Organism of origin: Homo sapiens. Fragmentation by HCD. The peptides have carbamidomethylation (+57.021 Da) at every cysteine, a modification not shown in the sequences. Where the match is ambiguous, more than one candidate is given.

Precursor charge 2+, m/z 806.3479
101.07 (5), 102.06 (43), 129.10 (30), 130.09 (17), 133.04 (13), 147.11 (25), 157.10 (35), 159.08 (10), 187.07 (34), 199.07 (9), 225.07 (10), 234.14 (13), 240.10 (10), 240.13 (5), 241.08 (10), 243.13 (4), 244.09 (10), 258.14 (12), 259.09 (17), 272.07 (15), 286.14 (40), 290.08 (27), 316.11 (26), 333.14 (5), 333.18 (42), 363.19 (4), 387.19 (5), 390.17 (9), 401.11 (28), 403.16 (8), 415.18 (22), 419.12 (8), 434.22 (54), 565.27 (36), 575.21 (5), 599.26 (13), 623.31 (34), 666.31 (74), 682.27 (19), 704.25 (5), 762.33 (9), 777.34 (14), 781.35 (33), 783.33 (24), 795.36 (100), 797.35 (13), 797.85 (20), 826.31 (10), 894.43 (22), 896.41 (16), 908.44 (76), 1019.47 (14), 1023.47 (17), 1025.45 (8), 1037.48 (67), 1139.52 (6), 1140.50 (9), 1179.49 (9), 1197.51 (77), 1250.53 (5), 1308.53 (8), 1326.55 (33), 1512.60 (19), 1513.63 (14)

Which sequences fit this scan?
- VGEECELETMTGEK (0.99)

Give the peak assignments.
795.36,y7
1197.51,y10
908.44,y8
666.31,y6
1037.48,y9
434.22,y4
102.06,imm. E
333.18,y3
286.14,b3
565.27,y5
157.10,b2
187.07,internal GE
1326.55,y11
129.10,a2
401.11,internal EEC-H2O
290.08,internal EC
316.11,internal GEE
147.11,y1
415.18,b4
797.85,parent-H2O++ iso1
259.09,internal EE
130.09,y1-NH3
272.07,internal EC-H2O
777.34,y7-H2O
1019.47,y9-H2O
133.04,imm. C(cam)
797.35,parent-H2O++
599.26,y10++
258.14,a3
159.08,internal TG
241.08,internal EE-H2O
1179.49,y10-H2O
419.12,internal EEC
403.16,internal CEL
1308.53,y11-H2O
704.25,b6
575.21,b5
387.19,a4
243.13,internal EL

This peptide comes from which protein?
Fatty acid-binding protein, liver (FABP1, P07148), residues 65 to 78.

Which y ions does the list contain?
y1, y3, y4, y5, y6, y7, y8, y9, y10 and y11.

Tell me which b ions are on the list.
b2, b3, b4, b5 and b6.

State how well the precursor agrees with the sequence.
The error is +0.5 ppm, given a calculated m/z of 806.3475.